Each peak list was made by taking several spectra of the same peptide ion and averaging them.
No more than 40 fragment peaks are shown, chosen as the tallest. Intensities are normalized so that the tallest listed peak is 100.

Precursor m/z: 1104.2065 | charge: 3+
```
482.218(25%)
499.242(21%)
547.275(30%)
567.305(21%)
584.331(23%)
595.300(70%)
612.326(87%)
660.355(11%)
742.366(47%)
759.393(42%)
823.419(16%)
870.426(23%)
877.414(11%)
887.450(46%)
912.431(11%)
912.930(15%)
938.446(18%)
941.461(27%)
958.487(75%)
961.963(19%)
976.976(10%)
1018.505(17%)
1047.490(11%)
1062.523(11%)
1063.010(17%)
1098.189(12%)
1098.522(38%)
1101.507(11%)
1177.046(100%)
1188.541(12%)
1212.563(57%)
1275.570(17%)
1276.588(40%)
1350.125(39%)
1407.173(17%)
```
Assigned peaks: y5 (547.28), y6 +I (660.36), y7 +Y (823.42), y8 +D (938.45), y9 +Y (1101.51), y10 +S (1188.54), y11 +S (1275.57), y18 2+ (976.98), y22 2+ (1177.05), y23 2+ +A (1212.56), y24 2+ +Q (1276.59), y25 2+ +F (1350.13), y29 3+ (1047.49), b5 (499.24), b6 +L (612.33), b7 +F (759.39), b8 +Q (887.45), b9 +A (958.49), b18 2+ (912.43), b19 2+ +V (961.96), b20 2+ +L (1018.51), b5-NH3 (482.22), b6-NH3 (595.30), b7-NH3 (742.37), b8-NH3 (870.43), b9-NH3 (941.46), a6 (584.33), precursor-H2O 3+ (1098.19), precursor-NH3 3+ (1098.52), b18 2+ 13C (912.93)
Matches:
1) GLVDNLFQAPMGDGTHVAVLSSYDYISQGQK (0.99)
Modified residues: none | Chemical formula: C146H224N38O48S | Protein: Ribulose bisphosphate carboxylase/oxygenase activase, chloroplastic (RCA1, Q9ZT00) | Organism: Zea mays

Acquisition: The sample was obtained from Zea mays. Fragmented by CID.